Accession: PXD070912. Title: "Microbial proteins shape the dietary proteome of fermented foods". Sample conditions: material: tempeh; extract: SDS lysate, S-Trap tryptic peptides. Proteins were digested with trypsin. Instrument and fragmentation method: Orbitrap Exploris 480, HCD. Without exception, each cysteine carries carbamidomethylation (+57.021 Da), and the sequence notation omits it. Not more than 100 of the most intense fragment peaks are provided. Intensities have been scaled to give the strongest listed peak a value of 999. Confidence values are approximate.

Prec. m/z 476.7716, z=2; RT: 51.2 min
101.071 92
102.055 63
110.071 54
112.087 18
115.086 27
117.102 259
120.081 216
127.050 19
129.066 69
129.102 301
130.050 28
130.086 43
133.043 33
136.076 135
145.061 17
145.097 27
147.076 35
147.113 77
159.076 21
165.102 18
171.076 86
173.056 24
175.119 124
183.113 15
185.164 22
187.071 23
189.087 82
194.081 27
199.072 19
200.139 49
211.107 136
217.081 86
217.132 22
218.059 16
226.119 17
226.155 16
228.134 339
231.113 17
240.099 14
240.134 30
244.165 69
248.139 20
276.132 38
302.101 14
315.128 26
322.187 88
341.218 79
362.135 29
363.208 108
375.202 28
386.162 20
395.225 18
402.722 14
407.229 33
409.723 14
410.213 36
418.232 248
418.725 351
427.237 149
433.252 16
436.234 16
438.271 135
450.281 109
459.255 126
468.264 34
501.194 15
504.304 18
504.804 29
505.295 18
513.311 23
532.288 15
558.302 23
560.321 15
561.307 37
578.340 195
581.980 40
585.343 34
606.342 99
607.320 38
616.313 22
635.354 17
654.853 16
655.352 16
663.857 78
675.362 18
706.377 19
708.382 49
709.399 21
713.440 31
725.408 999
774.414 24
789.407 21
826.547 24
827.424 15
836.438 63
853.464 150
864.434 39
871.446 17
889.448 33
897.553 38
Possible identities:
#1 VQFQKFR - high, 99%
Modified residues: none
Chemical formula: C45H69N13O10
Precursor mass error: -0.4 ppm
Cleavages seen: 6 of 6
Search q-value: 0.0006
Neutral mass: 951.529 Da
Order not shown by the fragments: none
Peak assignments:
- 101.071: imm(Q)
- 112.087: imm(R-NH3)
- 120.081: imm(F)
- 175.119: y1+
- 200.139: a2+
- 211.107: b2-NH3+
- 228.134: b2+
- 248.139: internal-QF-CO
- 276.132: internal-QF
- 322.187: y2+
- 363.208: y5++
- 375.202: b3+
- 418.725: y6-NH3++
- 427.237: y6++
- 433.252: y3-NH3+
- 450.281: y3+
- 532.288: internal-QFQK
- 578.340: y4+
- 708.382: y5-NH3+
- 725.408: y5+
- 836.438: y6-NH3+
- 853.464: y6+